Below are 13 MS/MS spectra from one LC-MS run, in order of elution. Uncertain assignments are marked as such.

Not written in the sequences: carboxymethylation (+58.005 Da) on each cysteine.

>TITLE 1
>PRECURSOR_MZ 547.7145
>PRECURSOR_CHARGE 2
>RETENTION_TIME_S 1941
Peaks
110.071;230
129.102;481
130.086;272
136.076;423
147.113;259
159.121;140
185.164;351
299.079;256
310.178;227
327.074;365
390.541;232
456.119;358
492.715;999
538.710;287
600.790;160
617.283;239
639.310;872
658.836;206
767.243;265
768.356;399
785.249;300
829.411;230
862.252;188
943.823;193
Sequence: [+27.9949]-CHEGGQSYK
Confidence: highly likely, 90%
Mods: formylation on the N-terminus
Calculated monoisotopic mass: 1093.4135 Da
Protein match: Fibronectin (Fn1, P11276)
Protein positions: 142-150
Observed mass: 1093.414 Da
Labelled peaks: 639.31 [y6], 129.10 [y1-H2O], 136.08 [imm Y], 768.36 [y7], 327.07 [b2], 456.12 [b3], 785.25 [b7], 538.71 [precursor-H2O++], 130.09 [y1-NH3], 767.24 [b7-H2O], 147.11 [y1], 299.08 [a2], 110.07 [imm H], 310.18 [y2]

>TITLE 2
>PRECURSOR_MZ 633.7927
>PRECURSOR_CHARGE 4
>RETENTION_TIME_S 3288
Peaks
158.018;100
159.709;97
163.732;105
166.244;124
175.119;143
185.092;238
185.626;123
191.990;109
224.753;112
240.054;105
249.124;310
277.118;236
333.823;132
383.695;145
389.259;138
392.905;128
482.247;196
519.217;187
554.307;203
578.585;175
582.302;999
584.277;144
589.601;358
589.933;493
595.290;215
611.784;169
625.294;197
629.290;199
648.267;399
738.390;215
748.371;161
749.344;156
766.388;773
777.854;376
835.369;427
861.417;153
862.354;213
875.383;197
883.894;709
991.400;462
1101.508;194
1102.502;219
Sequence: RPGAAEPSPDGTTGHTYNQYT[+27.9949]QR
Confidence: less likely, 35%
Not ruled out: other (more likely than not, 65%)
Observed mass: 2531.142 Da
Labelled peaks: 582.30 [b6], 766.39 [b8], 883.89 [y15++], 589.93 [y15+++ 13C], 835.37 [y14++], 777.85 [y13++], 589.60 [y15+++], 185.09 [internal PS], 1102.50 [y20-H2O++], 595.29 [y4], 738.39 [a8], 554.31 [a6], 629.29 [precursor-H2O++++], 875.38 [y15-NH3++], 1101.51 [y8], 748.37 [b8-H2O], 749.34 [y12++], 383.70 [b8++], 175.12 [y1]

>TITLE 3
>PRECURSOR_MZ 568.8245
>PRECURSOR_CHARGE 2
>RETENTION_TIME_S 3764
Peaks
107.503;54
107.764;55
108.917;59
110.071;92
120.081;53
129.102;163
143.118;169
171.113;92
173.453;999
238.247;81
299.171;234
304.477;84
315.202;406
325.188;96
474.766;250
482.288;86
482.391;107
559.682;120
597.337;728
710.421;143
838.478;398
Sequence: GLQGALPGQPAK
Confidence: highly likely, 90%
Mods: none
Calculated monoisotopic mass: 1135.6350 Da
Protein match: Amino acid transporter heavy chain SLC3A2 (Slc3a2, P10852)
Protein positions: 367-378
Observed mass: 1135.634 Da
Labelled peaks: 597.34 [y6], 315.20 [y3], 838.48 [y9], 299.17 [b3], 143.12 [a2], 129.10 [y1-H2O], 710.42 [y7], 171.11 [b2]

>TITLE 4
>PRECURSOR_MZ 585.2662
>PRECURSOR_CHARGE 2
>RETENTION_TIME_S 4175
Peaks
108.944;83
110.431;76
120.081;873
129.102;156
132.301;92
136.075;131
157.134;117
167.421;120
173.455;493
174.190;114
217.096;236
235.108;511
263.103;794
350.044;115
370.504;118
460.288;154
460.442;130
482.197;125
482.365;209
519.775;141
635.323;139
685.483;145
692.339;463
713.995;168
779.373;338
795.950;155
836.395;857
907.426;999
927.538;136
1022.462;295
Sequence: FDAGSGM[+15.9949]AT[+27.9949]IR
Confidence: more likely than not, 65%
Not ruled out: FDAGS[+27.9949]GM[+15.9949]ATIR (less likely, 15%); other (less likely, 20%)
Same sequence; the site is what is uncertain.
Observed mass: 1168.518 Da
Labelled peaks under the best match: 907.43 [y9], 120.08 [imm F], 836.40 [y8], 263.10 [b2], 235.11 [a2], 692.34 [y6], 779.37 [y7], 1022.46 [y10], 635.32 [y5]

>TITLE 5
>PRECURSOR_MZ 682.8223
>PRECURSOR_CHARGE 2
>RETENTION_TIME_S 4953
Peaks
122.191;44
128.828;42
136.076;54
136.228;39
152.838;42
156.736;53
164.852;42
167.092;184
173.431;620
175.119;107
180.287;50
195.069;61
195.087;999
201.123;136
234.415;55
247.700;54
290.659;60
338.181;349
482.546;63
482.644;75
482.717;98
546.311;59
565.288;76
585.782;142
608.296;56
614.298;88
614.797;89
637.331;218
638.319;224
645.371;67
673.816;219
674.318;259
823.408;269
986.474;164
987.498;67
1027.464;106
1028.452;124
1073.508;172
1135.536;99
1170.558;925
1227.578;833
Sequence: HGPSYWGLEYR
Confidence: almost certain, 99%
Mods: none
Calculated monoisotopic mass: 1363.6309 Da
Observed mass: 1363.630 Da
Labelled peaks: 195.09 [b2], 1170.56 [y9], 1227.58 [y10], 338.18 [y2], 823.41 [y6], 674.32 [precursor-H2O++ 13C], 673.82 [precursor-H2O++], 637.33 [y5], 167.09 [a2], 1073.51 [y8], 986.47 [y7], 585.78 [y9++], 175.12 [y1], 1027.46 [b9], 614.80 [y10++ 13C], 614.30 [y10++], 136.08 [imm Y]

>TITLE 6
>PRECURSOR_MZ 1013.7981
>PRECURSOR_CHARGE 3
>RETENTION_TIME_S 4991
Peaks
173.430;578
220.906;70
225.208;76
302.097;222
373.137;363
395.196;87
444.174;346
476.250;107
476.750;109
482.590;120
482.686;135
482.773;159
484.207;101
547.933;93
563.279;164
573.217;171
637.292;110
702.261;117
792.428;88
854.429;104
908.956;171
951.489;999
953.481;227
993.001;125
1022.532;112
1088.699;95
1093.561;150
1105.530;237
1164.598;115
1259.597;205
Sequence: [+27.9949]-SEGAAEEQPEPAPAPEQEAAAPGPAAGGEAPK
Confidence: about even, 40%
Not ruled out: other (about even, 60%)
Observed mass: 3038.372 Da
Labelled peaks: 951.49 [y11], 373.14 [b4], 444.17 [b5], 1105.53 [y24++], 302.10 [b3], 573.22 [b6], 563.28 [internal PEPAPA], 1093.56 [y13], 702.26 [b7], 1164.60 [y14], 1022.53 [y12], 476.75 [y11++ 13C], 476.25 [y11++], 854.43 [y10], 484.21 [internal EEQP], 395.20 [internal PEPA]

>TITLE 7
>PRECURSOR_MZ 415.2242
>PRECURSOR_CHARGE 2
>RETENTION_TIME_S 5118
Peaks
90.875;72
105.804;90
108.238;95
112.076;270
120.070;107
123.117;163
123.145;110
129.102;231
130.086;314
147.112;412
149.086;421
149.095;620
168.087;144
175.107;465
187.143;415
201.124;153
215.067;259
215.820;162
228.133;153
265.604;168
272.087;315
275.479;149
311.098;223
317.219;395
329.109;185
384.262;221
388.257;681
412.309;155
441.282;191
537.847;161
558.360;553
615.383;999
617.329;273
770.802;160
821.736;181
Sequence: [+27.9949]-DAGGIAGLK
Confidence: highly likely, 90%
Mods: formylation on the N-terminus
Calculated monoisotopic mass: 828.4341 Da
Protein match: Amino acid transporter heavy chain SLC3A2 (Slc3a2, P10852)
Protein positions: 130-138
Observed mass: 828.434 Da
Labelled peaks: 615.38 [y7], 388.26 [y4], 558.36 [y6], 147.11 [y1], 317.22 [y3], 272.09 [b3], 130.09 [y1-NH3], 215.07 [b2], 129.10 [y1-H2O], 311.10 [b4-H2O], 329.11 [b4], 228.13 [internal GGI]

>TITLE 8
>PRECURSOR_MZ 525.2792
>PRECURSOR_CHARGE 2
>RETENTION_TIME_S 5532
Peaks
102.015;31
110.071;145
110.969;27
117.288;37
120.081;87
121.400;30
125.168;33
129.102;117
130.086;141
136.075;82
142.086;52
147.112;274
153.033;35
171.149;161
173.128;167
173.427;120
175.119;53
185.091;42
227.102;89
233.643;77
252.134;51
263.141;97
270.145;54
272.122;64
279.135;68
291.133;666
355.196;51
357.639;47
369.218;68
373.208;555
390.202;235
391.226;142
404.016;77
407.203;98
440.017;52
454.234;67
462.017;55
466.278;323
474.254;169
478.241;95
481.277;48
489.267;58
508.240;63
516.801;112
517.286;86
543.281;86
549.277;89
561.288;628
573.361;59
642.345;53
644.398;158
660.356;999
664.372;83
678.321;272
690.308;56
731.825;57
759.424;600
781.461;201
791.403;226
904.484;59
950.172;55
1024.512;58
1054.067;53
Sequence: [+27.9949]-YVVVSTPEK
Confidence: highly likely, 85%
Not ruled out: other (less likely, 15%)
Mods: formylation on the N-terminus
Calculated monoisotopic mass: 1048.5441 Da
Protein match: Basigin (Bsg, P18572)
Protein positions: 278-286
Observed mass: 1048.544 Da
Labelled peaks: 660.36 [y6], 291.13 [b2], 561.29 [y5], 759.42 [y7], 373.21 [y3], 147.11 [y1], 390.20 [b3], 474.25 [y4], 130.09 [y1-NH3], 129.10 [y1-H2O], 263.14 [a2], 227.10 [internal PE], 543.28 [y5-H2O], 136.08 [imm Y], 489.27 [b4], 642.35 [y6-H2O], 355.20 [y3-H2O]

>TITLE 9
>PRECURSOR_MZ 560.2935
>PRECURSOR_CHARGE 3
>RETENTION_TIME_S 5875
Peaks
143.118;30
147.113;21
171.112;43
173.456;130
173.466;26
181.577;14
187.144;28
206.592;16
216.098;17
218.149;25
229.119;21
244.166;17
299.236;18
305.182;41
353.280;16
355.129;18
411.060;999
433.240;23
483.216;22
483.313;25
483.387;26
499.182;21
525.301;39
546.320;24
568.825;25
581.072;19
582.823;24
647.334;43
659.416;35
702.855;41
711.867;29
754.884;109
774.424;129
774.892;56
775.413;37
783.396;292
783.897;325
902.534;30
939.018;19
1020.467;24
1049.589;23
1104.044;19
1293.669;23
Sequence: LGSQEDFKDLLQSAK
Confidence: almost certain, 99%
Mods: none
Calculated monoisotopic mass: 1677.8574 Da
Protein match: Amino acid transporter heavy chain SLC3A2 (Slc3a2, P10852)
Protein positions: 177-191
Observed mass: 1677.859 Da
Labelled peaks: 783.90 [y14++ 13C], 783.40 [y14++], 774.42 [y7], 754.88 [y13++], 774.89 [y14-NH3++], 647.33 [y11++], 171.11 [b2], 305.18 [y3], 702.86 [y12-NH3++], 525.30 [y9++], 659.42 [y6], 902.53 [y8], 143.12 [a2], 218.15 [y2], 1020.47 [b9], 582.82 [y10++], 546.32 [y5], 433.24 [y4], 1049.59 [y9], 1293.67 [y11], 147.11 [y1]

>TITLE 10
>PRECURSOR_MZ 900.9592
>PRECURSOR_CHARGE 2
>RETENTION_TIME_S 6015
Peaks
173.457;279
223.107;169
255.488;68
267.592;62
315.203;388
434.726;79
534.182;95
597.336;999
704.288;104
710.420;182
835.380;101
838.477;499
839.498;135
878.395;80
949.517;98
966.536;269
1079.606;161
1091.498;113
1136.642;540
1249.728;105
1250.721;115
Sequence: SYGDELGLQGALPGQPAK
Confidence: highly likely, 90%
Mods: none
Calculated monoisotopic mass: 1799.9054 Da
Protein match: Amino acid transporter heavy chain SLC3A2 (Slc3a2, P10852)
Protein positions: 361-378
Observed mass: 1799.904 Da
Labelled peaks: 597.34 [y6], 1136.64 [y12], 838.48 [y9], 315.20 [y3], 966.54 [y10], 710.42 [y7], 223.11 [a2], 1091.50 [b11], 1249.73 [y13], 704.29 [b7-H2O], 835.38 [b8], 949.52 [y10-NH3], 534.18 [b5-H2O]

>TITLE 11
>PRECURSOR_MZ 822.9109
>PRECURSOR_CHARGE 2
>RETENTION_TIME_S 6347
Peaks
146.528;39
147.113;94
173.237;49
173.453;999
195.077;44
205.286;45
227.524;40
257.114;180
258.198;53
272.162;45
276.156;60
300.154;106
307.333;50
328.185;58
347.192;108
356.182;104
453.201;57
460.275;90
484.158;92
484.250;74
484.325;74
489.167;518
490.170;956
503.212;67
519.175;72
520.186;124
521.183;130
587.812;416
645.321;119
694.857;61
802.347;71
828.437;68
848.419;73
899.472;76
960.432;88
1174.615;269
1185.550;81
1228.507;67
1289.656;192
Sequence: [+27.9949]-EVVDPTKCNLLAEK
Confidence: more likely than not, 80%
Not ruled out: other (less likely, 20%)
Observed mass: 1643.807 Da
Labelled peaks: 587.81 [y10++], 1174.62 [y10], 1289.66 [y11], 257.11 [b2], 645.32 [y11++], 347.19 [y3], 356.18 [b3], 147.11 [y1], 460.28 [y4], 1185.55 [b10], 848.42 [y7], 694.86 [y12++], 276.16 [y2], 328.19 [a3], 453.20 [b4-H2O]

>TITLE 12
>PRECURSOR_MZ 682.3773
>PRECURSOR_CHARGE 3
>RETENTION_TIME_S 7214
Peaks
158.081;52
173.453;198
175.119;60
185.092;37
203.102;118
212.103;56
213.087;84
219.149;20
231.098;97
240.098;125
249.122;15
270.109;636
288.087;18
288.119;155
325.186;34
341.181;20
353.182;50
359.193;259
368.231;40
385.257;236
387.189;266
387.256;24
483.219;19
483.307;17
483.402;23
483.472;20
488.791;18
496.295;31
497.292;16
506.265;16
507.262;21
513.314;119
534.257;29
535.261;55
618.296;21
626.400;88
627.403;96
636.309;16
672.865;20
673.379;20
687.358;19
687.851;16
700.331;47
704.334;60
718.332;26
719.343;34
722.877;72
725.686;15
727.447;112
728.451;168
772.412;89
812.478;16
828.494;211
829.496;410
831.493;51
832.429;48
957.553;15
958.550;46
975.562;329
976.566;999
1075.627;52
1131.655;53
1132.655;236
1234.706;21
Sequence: GNQQSPKATGVFTTLQPLR with an M+2 precursor
Confidence: more likely than not, 80%
Not ruled out: GN[+0.9840]QQSPKATGVFTTLQPLR with an M+1 precursor (less likely, 10%); other (less likely, 10%)
The extra dalton could be deamidation or an isotope peak.
Protein match: Fibronectin (Fn1, P11276)
Protein positions: 1070-1088
Observed mass: 2044.110 Da (M+2 peak)
Labelled peaks under the best match: 976.57 [y8 13C], 829.50 [y7 13C], 975.56 [y8], 385.26 [y3], 1132.66 [y10 13C], 828.49 [y7], 728.45 [y6 13C], 513.31 [y4], 727.45 [y6], 627.40 [y5 13C], 626.40 [y5], 175.12 [y1], 1131.66 [y10], 958.55 [y8-H2O 13C], 368.23 [y3-NH3], 957.55 [y8-H2O]

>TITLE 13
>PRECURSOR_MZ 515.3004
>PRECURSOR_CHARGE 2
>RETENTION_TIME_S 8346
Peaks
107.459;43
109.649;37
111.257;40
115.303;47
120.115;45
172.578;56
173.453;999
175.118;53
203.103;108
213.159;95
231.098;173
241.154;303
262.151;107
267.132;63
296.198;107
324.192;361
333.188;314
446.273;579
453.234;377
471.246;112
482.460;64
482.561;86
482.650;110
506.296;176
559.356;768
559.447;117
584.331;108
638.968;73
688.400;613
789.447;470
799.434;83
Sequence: [+27.9949]-VLTEIIASR
Confidence: highly likely, 90%
Mods: formylation on the N-terminus
Calculated monoisotopic mass: 1028.5866 Da
Protein match: Annexin A5 (Anxa5, P48036)
Protein positions: 107-115
Observed mass: 1028.586 Da
Labelled peaks: 559.36 [y5], 688.40 [y6], 446.27 [y4], 789.45 [y7], 453.23 [b4-H2O], 324.19 [b3-H2O], 333.19 [y3], 241.15 [b2], 506.30 [precursor-H2O++], 231.10 [internal TE], 471.25 [b4], 203.10 [internal TE-CO], 584.33 [b5], 262.15 [y2], 213.16 [a2], 175.12 [y1]

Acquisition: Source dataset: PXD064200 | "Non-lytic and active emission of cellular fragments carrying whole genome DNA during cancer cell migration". The biological source of the sample is Mus musculus. The proteins underwent trypsin digestion. Spectra were acquired on Orbitrap Fusion.